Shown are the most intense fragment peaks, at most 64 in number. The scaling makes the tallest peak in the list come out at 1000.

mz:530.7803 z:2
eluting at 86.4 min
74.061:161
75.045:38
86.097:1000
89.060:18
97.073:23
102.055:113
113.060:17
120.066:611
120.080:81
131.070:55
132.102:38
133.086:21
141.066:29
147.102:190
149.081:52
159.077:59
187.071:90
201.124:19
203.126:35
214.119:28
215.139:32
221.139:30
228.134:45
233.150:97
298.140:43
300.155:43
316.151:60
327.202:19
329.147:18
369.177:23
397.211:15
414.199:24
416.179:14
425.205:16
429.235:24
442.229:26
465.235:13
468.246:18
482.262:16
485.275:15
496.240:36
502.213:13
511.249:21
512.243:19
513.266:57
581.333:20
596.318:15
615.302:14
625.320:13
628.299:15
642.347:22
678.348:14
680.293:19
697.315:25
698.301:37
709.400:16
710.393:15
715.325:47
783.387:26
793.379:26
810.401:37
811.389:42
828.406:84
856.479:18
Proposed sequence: GELNVDSLIT
Assignment confidence: high
PTMs: none; Chemical formula: C45H77N11O18; Precursor mass error: +1.2 ppm; Share of listed intensity explained: 75%; Backbone bonds with an ion: 8 of 9; Protein: Serine/threonine-protein phosphatase PP1-beta catalytic subunit (PPP1CB, P62140); Organism: Homo sapiens; Measured neutral mass: 1059.546 Da; Residues the ladder does not order: G1-E2
Annotated peaks: 120.066 y1, 233.150 y2, 187.071 b2, 300.155 b3, 414.199 b4, 513.266 b5, 628.299 b6, 715.325 b7, 828.406 b8, 102.055 y1-H2O, 215.139 y2-H2O, 856.479 y8-H2O, 496.240 b5-NH3, 697.315 b7-H2O, 698.301 b7-NH3, 810.401 b8-H2O, 811.389 b8-NH3, 159.077 a2, 485.275 a5, 201.124 internal SL, 214.119 internal NV, 228.134 internal LN, 298.140 internal DSL-H2O, 316.151 internal DSL, 327.202 internal LNV, 329.147 internal NVD, 416.179 internal NVDS, 429.235 internal DSLI, 442.229 internal LNVD, 74.061 imm T, 86.097 imm L/I

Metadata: Sample from Homo sapiens. The study asks how the aminopeptidase ERAP2 shapes the peptide repertoire presented by HLA-B*40:02, an MHC class I allele linked to ankylosing spondylitis. HLA-B*40:02-bound peptides from wild-type and CRISPR ERAP2-knockout C1R-B*40:02 transfectant cells were compared by label-free quantitative LC-MS/MS, with three independent preparations per cell line. These peptides were analyzed without prior protease digestion. MS/MS on Q Exactive, fragmentation by HCD.